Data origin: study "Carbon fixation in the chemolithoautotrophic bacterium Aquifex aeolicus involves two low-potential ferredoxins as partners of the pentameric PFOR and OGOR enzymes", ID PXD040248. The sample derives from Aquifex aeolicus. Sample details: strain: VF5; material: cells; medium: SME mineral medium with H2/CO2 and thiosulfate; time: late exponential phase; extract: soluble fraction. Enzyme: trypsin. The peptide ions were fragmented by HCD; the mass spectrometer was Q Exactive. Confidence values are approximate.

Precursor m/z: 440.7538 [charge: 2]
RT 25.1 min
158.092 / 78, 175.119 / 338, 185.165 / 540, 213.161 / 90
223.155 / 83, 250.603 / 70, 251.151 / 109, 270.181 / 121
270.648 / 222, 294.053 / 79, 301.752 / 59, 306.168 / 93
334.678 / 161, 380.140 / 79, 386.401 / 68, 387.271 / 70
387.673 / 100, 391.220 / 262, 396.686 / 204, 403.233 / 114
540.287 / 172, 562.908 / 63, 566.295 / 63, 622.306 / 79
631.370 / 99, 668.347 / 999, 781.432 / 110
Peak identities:
| m/z | ion |
|---|---|
| 175.119 | y(1) +R |
| 403.233 | y(3) +LD |
| 540.287 | y(4) +H |
| 270.648 | y(4)^2+ |
| 306.168 | y(5)^2+ +A |
| 668.347 | y(6) +G |
| 334.678 | y(6)^2+ |
| 781.432 | y(7) +I |
| 391.220 | y(7)^2+ |
| 213.161 | b(2) +VI |
| 270.181 | b(3) +G |
| 158.092 | y(1)-NH3 |
| 185.165 | a(2) |
| 223.155 | int(HL-CO) |
| 251.151 | int(HL) |
Candidate: VIGAHLDR [99%]
Formula: C38H65N13O11
Intensity explained: 77%
Bond coverage: 6 of 7
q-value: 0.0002
Protein's organism: Aquifex aeolicus